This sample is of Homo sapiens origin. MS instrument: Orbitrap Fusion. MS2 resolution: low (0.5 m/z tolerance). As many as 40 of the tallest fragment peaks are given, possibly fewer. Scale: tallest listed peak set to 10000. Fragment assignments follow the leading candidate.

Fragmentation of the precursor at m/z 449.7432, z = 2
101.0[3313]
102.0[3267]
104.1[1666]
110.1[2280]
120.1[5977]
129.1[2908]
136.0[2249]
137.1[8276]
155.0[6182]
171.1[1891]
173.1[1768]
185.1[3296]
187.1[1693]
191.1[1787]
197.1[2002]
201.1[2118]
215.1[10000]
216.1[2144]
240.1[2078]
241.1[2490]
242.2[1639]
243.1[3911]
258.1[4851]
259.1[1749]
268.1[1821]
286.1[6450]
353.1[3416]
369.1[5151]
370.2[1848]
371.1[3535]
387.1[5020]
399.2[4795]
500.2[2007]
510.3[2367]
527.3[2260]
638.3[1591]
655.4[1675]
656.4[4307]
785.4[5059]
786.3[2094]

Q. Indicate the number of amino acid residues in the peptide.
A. Residue count: 7.

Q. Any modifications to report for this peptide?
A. Yes, it is modified: a heavy SILAC label on K7.

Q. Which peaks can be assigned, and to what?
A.
| m/z | ion |
|---|---|
| 155.0 | y1+ +K(+8) |
| 286.1 | y2+ +M |
| 399.2 | y3+ +L |
| 527.3 | y4+ +Q |
| 656.4 | y5+ +E |
| 785.4 | y6+ +E |
| 243.1 | b2+ +LE |
| 500.2 | b4+ +EQ |
| 137.1 | y1-H2O+ |
| 268.1 | y2-H2O+ |
| 510.3 | y4-NH3+ |
| 638.3 | y5-H2O+ |
| 215.1 | a2+ |
| 104.1 | imm M |
| 786.3 | y6+ isotope |

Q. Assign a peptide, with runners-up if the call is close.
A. LEEQLMK(+8) [very strong]

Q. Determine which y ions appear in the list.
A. y1, y2, y3, y4, y5 and y6.

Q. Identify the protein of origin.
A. DNA topoisomerase 1 (TOP1, P11387), residues 694 to 700.